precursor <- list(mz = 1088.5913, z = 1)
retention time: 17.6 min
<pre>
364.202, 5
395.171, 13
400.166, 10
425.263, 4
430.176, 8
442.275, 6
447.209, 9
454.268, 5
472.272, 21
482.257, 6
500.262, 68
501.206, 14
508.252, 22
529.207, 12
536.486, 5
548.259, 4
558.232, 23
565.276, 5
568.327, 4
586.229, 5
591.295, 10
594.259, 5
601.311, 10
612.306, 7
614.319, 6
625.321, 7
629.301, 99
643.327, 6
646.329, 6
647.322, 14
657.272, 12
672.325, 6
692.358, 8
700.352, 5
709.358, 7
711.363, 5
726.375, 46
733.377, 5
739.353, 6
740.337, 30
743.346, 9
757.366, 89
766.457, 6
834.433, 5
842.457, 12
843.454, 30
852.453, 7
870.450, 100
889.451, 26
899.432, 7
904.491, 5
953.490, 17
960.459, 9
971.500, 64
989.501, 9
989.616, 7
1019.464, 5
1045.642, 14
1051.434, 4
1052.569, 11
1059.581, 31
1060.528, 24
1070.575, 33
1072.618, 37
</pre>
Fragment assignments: 395.171 (int HEQ); 430.176 (int YHE); 442.275 (y4-H2O+); 472.272 (a4+); 482.257 (b4-H2O+); 500.262 (b4+); 501.206 (int AYHE); 508.252 (int HEQL); 558.232 (int YHEQ); 601.311 (a5+); 629.301 (b5+); 709.358 (y6-NH3+); 726.375 (y6+); 739.353 (b6-H2O+); 740.337 (b6-NH3+); 757.366 (b6+); 842.457 (a7+); 852.453 (b7-H2O+); 870.450 (b7+); 889.451 (y7+); 953.490 (b8-H2O+); 960.459 (y8+); 971.500 (b8+); 1070.575 (precursor-H2O+)
Peptide: KAYHEQLTV - 99%
PTMs: none
Calculated mass: 1087.5662 Da
Cleavages seen: 8 of 8
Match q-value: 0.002
Protein match: Tubulin alpha-1C chain (TUBA1C, Q9BQE3)
Organism: Homo sapiens

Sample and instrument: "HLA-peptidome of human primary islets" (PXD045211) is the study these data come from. Source species: Homo sapiens. Sample details: material: pancreatic islets; clinical group: non-diabetic donor; treatment: none (untreated); extract: HLA class I-bound peptides (W6/32 immunoprecipitation). No protease was added before measurement. Spectra from timsTOF SCP.